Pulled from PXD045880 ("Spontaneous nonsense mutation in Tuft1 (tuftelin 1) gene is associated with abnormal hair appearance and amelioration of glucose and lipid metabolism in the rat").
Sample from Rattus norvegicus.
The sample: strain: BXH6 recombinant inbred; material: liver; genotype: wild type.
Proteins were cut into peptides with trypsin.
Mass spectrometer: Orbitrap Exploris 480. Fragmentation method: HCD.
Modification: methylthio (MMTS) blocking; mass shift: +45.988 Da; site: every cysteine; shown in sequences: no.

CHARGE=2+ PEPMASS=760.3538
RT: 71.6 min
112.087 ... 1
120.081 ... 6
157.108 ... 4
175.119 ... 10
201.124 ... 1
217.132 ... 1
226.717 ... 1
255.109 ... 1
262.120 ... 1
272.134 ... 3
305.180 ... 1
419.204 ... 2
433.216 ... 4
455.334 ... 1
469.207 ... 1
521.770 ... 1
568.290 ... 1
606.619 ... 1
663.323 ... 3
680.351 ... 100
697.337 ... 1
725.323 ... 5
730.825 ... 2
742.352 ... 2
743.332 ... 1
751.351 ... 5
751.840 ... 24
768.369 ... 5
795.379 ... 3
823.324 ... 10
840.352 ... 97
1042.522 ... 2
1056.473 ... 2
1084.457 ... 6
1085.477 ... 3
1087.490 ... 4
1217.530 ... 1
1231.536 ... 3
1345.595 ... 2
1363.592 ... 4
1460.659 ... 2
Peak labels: y(1) (175.119); y(5) (680.351); y(6) (795.379); y(8) (1087.490); y(10) (1363.592); b(3) (433.216); b(5) (725.323); b(6) (840.352); b(7)^2 (469.207); b(8) (1084.457); b(9) (1231.536); b(10) (1345.595); y(1)-H2O (157.108); y(2)-NH3 (272.134); y(3)-NH3 (419.204); y(5)-NH3 (663.323); b(6)-NH3 (823.324); a(8) (1056.473); precursor-H2O^2 (751.351); precursor-NH3^2 (751.840); FN internal (262.120); immonium R-NH3 (112.087); immonium F (120.081)
Top candidate: RFEYEDPFFNR, 0.99
Elemental formula: C71H94N18O20
Theoretical neutral mass: 1518.6892 Da
Intensity explained: 91%
Bond coverage: 8 of 10
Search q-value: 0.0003
Organism: Rattus norvegicus
Precursor neutral mass: 1518.693 Da